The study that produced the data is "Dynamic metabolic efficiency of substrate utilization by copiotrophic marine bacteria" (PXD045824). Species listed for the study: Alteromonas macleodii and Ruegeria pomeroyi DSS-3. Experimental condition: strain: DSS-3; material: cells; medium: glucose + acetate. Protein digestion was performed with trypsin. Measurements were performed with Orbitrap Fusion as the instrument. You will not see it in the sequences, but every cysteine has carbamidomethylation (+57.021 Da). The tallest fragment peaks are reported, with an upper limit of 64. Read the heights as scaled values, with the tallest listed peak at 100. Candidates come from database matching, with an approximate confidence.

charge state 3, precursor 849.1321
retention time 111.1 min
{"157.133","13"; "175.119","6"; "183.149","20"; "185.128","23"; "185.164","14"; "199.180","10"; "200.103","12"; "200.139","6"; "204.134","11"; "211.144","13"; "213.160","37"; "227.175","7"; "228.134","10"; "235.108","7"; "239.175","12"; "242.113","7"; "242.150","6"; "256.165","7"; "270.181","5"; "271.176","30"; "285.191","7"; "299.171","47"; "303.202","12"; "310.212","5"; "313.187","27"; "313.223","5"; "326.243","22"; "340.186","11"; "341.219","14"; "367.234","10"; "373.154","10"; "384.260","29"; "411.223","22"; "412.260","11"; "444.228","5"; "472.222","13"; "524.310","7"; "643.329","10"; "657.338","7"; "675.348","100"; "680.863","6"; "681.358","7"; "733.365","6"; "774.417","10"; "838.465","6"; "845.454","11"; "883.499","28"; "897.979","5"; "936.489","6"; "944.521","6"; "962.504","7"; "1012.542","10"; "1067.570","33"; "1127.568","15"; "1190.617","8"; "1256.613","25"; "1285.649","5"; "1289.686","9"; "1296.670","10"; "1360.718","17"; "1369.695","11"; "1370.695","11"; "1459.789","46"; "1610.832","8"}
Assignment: IAAGVPIEAISQVSHQVAVPGSMVGK 99%
Calculated monoisotopic mass: 2544.3734 Da
Explained intensity: 49%
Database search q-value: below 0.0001
Organism: Ruegeria pomeroyi
Neutral mass: 2544.374 Da
Order not fixed by the main ion series: I1-A2, P6-I7, A9-I10, S11-V13, S14-Q16, P20-M23, G25-K26
Fragment assignments:
ion	m/z
y7	675.35
internal QVA	299.17
y21^2	1067.57
b4	313.19
b2	185.13
internal PIEA	411.22
a2	157.13
internal PGSMV	472.22
internal AAG	200.10
y3	303.20
y2	204.13
internal PIE	340.19
y9	845.45
internal AGV	228.13
internal PGSM	373.15
y8	774.42
internal GVPI	367.23
y13	1296.67
y16	1610.83
y19^2	962.50
internal PIEAI	524.31
internal PGS	242.11
y7-H2O	657.34
y3-H2O	285.19
b3	256.17
y10	944.52
internal VAV	270.18
y18^2	897.98
internal VPI	310.21
Likely co-fragmented peptide: VLLIEDEPNIAEAIR [z=2] - y1 175.12, b2 213.16, b3 326.24, y8 883.50, y9 1012.54, y10 1127.57, y11 1256.61, y12 1369.70